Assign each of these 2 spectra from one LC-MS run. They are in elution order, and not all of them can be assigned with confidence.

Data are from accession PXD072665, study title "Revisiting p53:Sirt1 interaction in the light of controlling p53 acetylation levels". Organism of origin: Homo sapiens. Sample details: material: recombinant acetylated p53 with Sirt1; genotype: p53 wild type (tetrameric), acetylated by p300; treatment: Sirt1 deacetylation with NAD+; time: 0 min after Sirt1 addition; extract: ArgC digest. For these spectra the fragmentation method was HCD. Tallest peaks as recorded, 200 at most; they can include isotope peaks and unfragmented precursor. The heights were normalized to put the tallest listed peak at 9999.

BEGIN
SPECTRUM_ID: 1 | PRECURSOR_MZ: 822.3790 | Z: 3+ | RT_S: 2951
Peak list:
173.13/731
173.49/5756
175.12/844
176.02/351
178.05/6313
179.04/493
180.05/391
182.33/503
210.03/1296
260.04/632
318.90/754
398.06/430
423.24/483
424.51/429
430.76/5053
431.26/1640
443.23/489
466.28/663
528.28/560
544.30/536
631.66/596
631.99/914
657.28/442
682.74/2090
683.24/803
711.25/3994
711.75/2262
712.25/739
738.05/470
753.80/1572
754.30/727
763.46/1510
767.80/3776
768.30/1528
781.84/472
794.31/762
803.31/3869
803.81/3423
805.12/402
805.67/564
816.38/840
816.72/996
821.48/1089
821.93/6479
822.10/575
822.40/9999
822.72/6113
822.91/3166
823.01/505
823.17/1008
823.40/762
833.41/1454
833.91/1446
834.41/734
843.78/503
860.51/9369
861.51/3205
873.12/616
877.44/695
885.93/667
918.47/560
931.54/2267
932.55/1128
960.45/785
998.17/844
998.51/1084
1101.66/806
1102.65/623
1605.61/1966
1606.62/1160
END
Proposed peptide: C[+39.9949]PHHERC[+57.0215]SDSDGLAPPQHLIR (speculative, 35%)
Assignments:
m/z 860.51: y7
m/z 430.76: y7²⁺
m/z 711.25: b12²⁺
m/z 803.31: b14²⁺
m/z 767.80: b13²⁺
m/z 803.81: b14²⁺ 13C
m/z 861.51: y7 13C
m/z 931.54: y8
m/z 711.75: b12²⁺ 13C
m/z 682.74: b11²⁺
m/z 1605.61: b14
m/z 431.26: y7²⁺ 13C
m/z 768.30: b13²⁺ 13C
m/z 763.46: y6
m/z 833.41: y15²⁺
m/z 833.91: y15²⁺ 13C
m/z 1606.62: b14 13C
m/z 932.55: y8 13C
m/z 816.72: precursor-H2O³⁺ 13C
m/z 175.12: y1
m/z 816.38: precursor-H2O³⁺
m/z 1101.66: y10
m/z 683.24: b11²⁺ 13C
m/z 794.31: b14-H2O²⁺
m/z 712.25: b12²⁺ 13C2
m/z 834.41: y15²⁺ 13C2
m/z 466.28: y8²⁺

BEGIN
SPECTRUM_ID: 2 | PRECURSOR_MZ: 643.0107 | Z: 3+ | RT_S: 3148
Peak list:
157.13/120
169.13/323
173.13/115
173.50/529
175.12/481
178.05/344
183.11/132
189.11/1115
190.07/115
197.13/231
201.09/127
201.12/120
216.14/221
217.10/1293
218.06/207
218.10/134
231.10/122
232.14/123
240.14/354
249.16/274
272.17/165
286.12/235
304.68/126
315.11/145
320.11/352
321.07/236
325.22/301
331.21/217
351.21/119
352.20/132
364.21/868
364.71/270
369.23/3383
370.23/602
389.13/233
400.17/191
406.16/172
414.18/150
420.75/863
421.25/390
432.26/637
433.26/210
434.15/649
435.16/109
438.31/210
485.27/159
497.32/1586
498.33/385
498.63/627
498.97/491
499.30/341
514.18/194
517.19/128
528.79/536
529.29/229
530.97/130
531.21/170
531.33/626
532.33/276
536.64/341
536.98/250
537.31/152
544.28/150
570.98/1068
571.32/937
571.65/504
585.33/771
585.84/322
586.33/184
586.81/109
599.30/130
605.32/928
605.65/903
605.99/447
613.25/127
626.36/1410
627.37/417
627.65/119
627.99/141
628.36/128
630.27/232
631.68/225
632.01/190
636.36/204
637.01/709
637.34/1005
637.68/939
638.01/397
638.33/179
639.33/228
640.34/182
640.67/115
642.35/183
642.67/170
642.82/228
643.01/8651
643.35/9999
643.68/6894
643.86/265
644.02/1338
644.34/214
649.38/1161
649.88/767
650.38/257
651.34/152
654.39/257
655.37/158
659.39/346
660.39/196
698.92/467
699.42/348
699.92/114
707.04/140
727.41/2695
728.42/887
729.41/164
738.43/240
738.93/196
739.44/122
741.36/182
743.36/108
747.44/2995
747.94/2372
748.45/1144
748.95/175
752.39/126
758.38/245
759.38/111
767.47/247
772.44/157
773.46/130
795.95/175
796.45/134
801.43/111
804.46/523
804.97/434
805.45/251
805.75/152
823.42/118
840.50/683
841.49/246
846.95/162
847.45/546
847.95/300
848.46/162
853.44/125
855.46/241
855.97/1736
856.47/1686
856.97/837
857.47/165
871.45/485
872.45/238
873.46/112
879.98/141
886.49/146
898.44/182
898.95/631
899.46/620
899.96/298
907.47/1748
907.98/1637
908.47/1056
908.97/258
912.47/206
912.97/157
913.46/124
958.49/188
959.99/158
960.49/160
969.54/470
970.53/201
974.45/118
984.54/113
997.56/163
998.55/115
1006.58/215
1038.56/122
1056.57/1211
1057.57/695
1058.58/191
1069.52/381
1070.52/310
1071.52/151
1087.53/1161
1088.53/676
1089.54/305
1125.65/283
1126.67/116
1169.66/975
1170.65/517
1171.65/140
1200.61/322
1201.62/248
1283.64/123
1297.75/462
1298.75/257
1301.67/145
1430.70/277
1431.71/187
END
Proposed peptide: LCCNPVKLSEITEKPPR (firm, 99%)
Assignments:
m/z 643.35: precursor³⁺ 13C
m/z 643.01: precursor³⁺
m/z 643.68: precursor³⁺ 13C2
m/z 369.23: y3
m/z 747.44: y13²⁺
m/z 727.41: y6
m/z 747.94: y13²⁺ 13C
m/z 907.47: y16²⁺
m/z 855.97: y15²⁺
m/z 856.47: y15²⁺ 13C
m/z 907.98: y16²⁺ 13C
m/z 497.32: y4
m/z 626.36: y5
m/z 644.02: precursor³⁺ 13C3
m/z 217.10: b2
m/z 1056.57: y9
m/z 649.38: y11²⁺
m/z 1087.53: b10
m/z 748.45: y13²⁺ 13C2
m/z 189.11: a2
m/z 570.98: y15³⁺
m/z 908.47: y16²⁺ 13C2
m/z 637.34: precursor-NH3³⁺
m/z 1169.66: y10
m/z 637.68: precursor-NH3³⁺ 13C
m/z 571.32: y15³⁺ 13C
m/z 605.32: y16³⁺
m/z 605.65: y16³⁺ 13C
m/z 728.42: y6 13C
m/z 364.21: y6²⁺
m/z 420.75: y7²⁺
m/z 856.97: y15²⁺ 13C2
m/z 585.33: y10²⁺
m/z 649.88: y11²⁺ 13C
m/z 637.01: precursor-H2O³⁺
m/z 1057.57: y9 13C
m/z 840.50: y7
m/z 1088.53: b10 13C
m/z 434.15: b4
m/z 898.95: y16-NH3²⁺
m/z 899.46: y16-NH3²⁺ 13C
m/z 370.23: y3 13C
m/z 847.45: y15-NH3²⁺
m/z 528.79: y9²⁺
m/z 804.46: y14²⁺
m/z 1170.65: y10 13C
m/z 571.65: y15³⁺ 13C2
m/z 871.45: b8
m/z 175.12: y1
m/z 969.54: y8
m/z 698.92: y12²⁺
m/z 1297.75: y11
m/z 605.99: y16³⁺ 13C2
m/z 804.97: y14²⁺ 13C
m/z 627.37: y5 13C
m/z 638.01: precursor-NH3³⁺ 13C2
m/z 421.25: y7²⁺ 13C
m/z 498.33: y4 13C
m/z 1069.52: b10-H2O
m/z 320.11: b3
m/z 699.42: y12²⁺ 13C
m/z 536.64: y14³⁺
m/z 169.13: int PV-CO
m/z 585.84: y10²⁺ 13C
m/z 1200.61: b11
m/z 1070.52: b10-H2O 13C
m/z 1089.54: b10 13C2
m/z 325.22: int PVK
m/z 847.95: y15-NH3²⁺ 13C
m/z 899.96: y16-NH3²⁺ 13C2
m/z 1430.70: b13
m/z 249.16: y4²⁺
m/z 364.71: y6²⁺ 13C
m/z 908.97: y16²⁺ 13C3
m/z 1298.75: y11 13C
m/z 654.39: int PVKLSE
m/z 650.38: y11²⁺ 13C2
m/z 536.98: y14³⁺ 13C
m/z 1201.62: b11 13C
m/z 841.49: y7 13C
m/z 758.38: b7
m/z 738.43: y13-H2O²⁺
m/z 872.45: b8 13C
m/z 321.07: int CCN
m/z 630.27: b6
m/z 197.13: int PV
m/z 529.29: y9²⁺ 13C
m/z 438.31: int PVKL
m/z 218.06: int CN
m/z 970.53: y8 13C
m/z 738.93: y13-H2O²⁺ 13C
m/z 514.18: b5-NH3
m/z 1058.58: y9 13C2
m/z 958.49: b9
m/z 1431.71: b13 13C
m/z 586.33: y10²⁺ 13C2
m/z 795.95: y14-NH3²⁺
m/z 748.95: y13²⁺ 13C3
m/z 406.16: a4
m/z 531.21: b5
m/z 272.17: y2
m/z 857.47: y15²⁺ 13C3
m/z 848.46: y15-NH3²⁺ 13C2
m/z 485.27: y8²⁺
m/z 537.31: y14³⁺ 13C2
m/z 651.34: b12²⁺
m/z 414.18: int CNPV
m/z 1301.67: b12
m/z 315.11: int CNP
m/z 1171.65: y10 13C2
m/z 218.10: b2 13C
m/z 796.45: y14-NH3²⁺ 13C
m/z 352.20: y3-NH3
m/z 183.11: int LS-H2O
m/z 613.25: b6-NH3
m/z 304.68: y5-H2O²⁺
m/z 853.44: b8-H2O
m/z 1038.56: y9-H2O
m/z 739.44: y13-H2O²⁺ 13C2
m/z 231.10: int TE
m/z 201.12: int LS
m/z 351.21: y3-H2O
m/z 173.13: int LS-CO
m/z 190.07: int CN-CO
m/z 699.92: y12²⁺ 13C2
m/z 873.46: b8 13C2
m/z 759.38: b7 13C
m/z 435.16: b4 13C